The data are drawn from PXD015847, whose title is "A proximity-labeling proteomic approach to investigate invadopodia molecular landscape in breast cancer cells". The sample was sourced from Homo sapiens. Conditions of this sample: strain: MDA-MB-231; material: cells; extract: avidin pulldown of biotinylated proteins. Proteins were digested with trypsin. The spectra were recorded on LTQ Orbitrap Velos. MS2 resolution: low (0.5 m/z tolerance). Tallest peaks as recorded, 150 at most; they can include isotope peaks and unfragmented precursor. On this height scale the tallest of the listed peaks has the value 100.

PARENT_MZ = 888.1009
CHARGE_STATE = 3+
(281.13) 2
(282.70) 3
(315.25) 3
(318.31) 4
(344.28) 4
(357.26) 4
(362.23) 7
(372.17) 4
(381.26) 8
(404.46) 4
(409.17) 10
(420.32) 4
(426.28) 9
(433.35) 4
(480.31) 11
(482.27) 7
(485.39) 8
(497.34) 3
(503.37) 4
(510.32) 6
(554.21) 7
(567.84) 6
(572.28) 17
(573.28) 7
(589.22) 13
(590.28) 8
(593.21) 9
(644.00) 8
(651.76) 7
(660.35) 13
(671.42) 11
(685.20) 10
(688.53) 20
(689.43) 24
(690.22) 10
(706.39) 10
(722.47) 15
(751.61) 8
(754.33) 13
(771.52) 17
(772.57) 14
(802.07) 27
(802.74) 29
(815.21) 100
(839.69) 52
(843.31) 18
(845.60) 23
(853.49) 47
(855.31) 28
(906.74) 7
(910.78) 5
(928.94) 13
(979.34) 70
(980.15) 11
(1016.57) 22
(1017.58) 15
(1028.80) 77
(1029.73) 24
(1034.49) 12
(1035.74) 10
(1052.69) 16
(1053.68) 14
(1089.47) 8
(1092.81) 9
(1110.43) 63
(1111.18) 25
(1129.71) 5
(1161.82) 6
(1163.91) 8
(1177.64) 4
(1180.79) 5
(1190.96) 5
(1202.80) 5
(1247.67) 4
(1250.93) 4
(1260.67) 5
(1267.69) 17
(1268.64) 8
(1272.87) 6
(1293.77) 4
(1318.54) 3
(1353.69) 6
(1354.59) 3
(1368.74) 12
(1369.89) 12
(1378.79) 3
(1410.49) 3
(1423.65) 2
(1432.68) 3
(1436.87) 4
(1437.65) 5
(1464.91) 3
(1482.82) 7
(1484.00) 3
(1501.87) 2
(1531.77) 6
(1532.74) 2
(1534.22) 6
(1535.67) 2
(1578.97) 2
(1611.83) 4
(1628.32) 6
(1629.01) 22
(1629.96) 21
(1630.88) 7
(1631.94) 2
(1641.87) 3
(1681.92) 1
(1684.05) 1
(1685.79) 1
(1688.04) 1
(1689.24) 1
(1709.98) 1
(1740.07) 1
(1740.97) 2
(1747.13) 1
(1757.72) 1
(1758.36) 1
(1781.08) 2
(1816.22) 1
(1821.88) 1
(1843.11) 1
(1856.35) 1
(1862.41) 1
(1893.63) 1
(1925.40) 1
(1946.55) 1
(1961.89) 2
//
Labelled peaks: 404.46 b6^2, 426.28 b3-H2O, 480.31 y4, 589.22 b4-H2O, 593.21 y5, 685.20 y12^2, 688.53 b5-H2O, 689.43 b5-NH3 or b11-H2O^2, 706.39 b5, 722.47 y6, 815.21 y14^2, 839.69 b21^3, 906.74 b7, 928.94 y16^2, 979.34 y17^2, 1016.57 b8-H2O, 1017.58 b8-H2O isotope, 1028.80 y18^2, 1034.49 b8, 1052.69 y9, 1110.43 y19^2, 1180.79 y10, 1202.80 y20^2, 1267.69 y11, 1268.64 y11 isotope, 1368.74 y12, 1369.89 y12 isotope, 1378.79 b11-NH3, 1482.82 b12, 1484.00 b12 isotope, 1531.77 y13, 1532.74 y13 isotope, 1611.83 y14-NH3, 1629.01 y14, 1629.96 y14 isotope
Candidate: EEK[+57.0215]YVTVQPYTSQSKDEIGFEK (less likely); [+57.0215]-EEKYVTVQPYTSQSKDEIGFEK (less likely); EE[+57.0215]KYVTVQPYTSQSKDEIGFEK (less likely); E[+57.0215]EKYVTVQPYTSQSKDEIGFEK (less likely)
Protein: SH3 and PX domain-containing protein 2A (SH3PXD2A, Q5TCZ1) | Location: 268-289 | Taxon: Homo sapiens | Measured neutral mass: 2661.281 Da